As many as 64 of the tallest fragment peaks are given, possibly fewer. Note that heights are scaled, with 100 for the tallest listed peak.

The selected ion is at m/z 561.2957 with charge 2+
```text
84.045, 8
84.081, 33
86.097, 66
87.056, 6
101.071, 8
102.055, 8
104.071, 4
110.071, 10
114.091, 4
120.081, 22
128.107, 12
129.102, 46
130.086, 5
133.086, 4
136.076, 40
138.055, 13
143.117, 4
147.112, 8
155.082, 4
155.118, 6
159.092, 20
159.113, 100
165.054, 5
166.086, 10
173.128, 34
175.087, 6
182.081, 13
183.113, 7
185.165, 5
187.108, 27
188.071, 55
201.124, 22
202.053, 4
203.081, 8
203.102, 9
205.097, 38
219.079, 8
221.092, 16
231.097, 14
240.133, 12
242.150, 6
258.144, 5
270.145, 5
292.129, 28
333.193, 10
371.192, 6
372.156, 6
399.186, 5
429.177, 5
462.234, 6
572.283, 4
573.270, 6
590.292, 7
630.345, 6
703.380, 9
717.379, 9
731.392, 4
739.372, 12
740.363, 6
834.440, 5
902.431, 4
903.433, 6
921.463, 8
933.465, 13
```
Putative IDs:
1. VTSEKTALSW (0.99)
Mods: none
Calculated monoisotopic mass: 1120.5764 Da
Error: +0.4 ppm
Intensity explained: 33%
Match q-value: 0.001
Protein match: Probable JmjC domain-containing histone demethylation protein 2C (JMJD1C, Q15652)
Position in protein: 1817-1826
Species: Homo sapiens
Fragment ions:
84.05: Imm-E-H2O
84.08: Imm-K-NH3
86.10: Imm-L/I
102.06: Imm-E
159.09: Imm-W
173.13: a2
183.11: b2-H2O
201.12: b2
205.10: y1
270.15: b3-H2O
292.13: y2
399.19: b4-H2O
717.38: b7
834.44: y7
921.46: y8

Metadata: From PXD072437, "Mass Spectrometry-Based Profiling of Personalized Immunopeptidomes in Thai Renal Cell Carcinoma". Species of origin: Homo sapiens. Experimental condition: material: kidney tumour tissue; clinical group: renal cell carcinoma; extract: HLA class I immunopeptides (W6/32 immunoprecipitation); fraction: 3. There was no protease digestion in this experiment. Data were collected on Q Exactive HF.